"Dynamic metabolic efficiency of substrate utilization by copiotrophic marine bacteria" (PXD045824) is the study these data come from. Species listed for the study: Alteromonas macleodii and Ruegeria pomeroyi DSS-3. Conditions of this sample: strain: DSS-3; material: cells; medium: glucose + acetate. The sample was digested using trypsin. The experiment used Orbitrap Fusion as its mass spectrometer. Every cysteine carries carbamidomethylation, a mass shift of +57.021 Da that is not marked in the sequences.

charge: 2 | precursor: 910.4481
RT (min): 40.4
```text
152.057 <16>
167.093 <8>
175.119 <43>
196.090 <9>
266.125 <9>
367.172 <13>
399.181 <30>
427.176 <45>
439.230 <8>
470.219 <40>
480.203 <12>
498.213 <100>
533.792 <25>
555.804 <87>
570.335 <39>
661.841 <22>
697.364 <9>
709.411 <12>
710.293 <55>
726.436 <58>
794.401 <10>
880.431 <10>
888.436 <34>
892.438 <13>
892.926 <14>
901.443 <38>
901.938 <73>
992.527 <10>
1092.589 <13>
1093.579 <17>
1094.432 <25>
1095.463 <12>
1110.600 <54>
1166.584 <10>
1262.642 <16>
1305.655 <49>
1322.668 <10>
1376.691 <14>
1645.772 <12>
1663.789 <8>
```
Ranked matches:
- MTGHAPDTPADRGPAVAR - 0.90
Mass error: +1.2 ppm
Protein's organism: Ruegeria pomeroyi
Observed mass: 1818.882 Da
Assignments: 175.119 (y1) | 266.125 (internal GHA) | 367.172 (internal TGHA) | 399.181 (a4) | 427.176 (b4) | 470.219 (a5) | 480.203 (b5-H2O) | 498.213 (b5) | 555.804 (y11++) | 570.335 (y6) | 661.841 (y13++) | 697.364 (y14++) | 709.411 (y7-NH3) | 710.293 (b7) | 726.436 (y7) | 794.401 (y16++) | 901.443 (precursor-H2O++) | 901.938 (precursor-NH3++) | 992.527 (y10-NH3) | 1092.589 (y11-H2O) | 1093.579 (y11-NH3) | 1110.600 (y11) | 1305.655 (y13-NH3) | 1322.668 (y13) | 1376.691 (y14-NH3) | 1645.772 (b17)